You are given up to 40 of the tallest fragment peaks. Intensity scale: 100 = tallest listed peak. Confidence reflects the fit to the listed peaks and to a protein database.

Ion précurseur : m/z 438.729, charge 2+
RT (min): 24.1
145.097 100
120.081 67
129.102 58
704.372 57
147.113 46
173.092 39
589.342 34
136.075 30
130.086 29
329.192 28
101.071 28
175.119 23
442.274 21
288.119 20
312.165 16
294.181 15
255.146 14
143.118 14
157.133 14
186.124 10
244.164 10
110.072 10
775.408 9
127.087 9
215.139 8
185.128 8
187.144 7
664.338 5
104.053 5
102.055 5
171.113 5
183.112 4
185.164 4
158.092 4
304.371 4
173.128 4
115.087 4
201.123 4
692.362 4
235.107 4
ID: TADFLGPR (90%)
Mods: none
Measured neutral mass: 875.443 Da
Order not shown by the fragments: G6-P7
Ions assigned: 175.119 is y1 +R | 329.192 is y3 +GP | 442.274 is y4 +L | 589.342 is y5 +F | 704.372 is y6 +D | 775.408 is y7 +A | 173.092 is b2 +TA | 288.119 is b3 +D | 158.092 is y1-NH3 | 255.146 is y2-NH3 | 312.165 is y3-NH3 | 145.097 is a2 | 143.118 is internal LG-CO | 171.113 is internal LG | 120.081 is imm(F)

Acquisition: The biological source of the sample is Prorocentrum donghaiense. Recorded for this sample: material: cells (field phytoplankton); setting: coastal sea, dinoflagellate bloom area; extract: tryptic peptides, high-pH reversed-phase fraction. Digestion of the proteins employed trypsin. For these measurements the instrument was Q Exactive HF and fragmentation was done by HCD.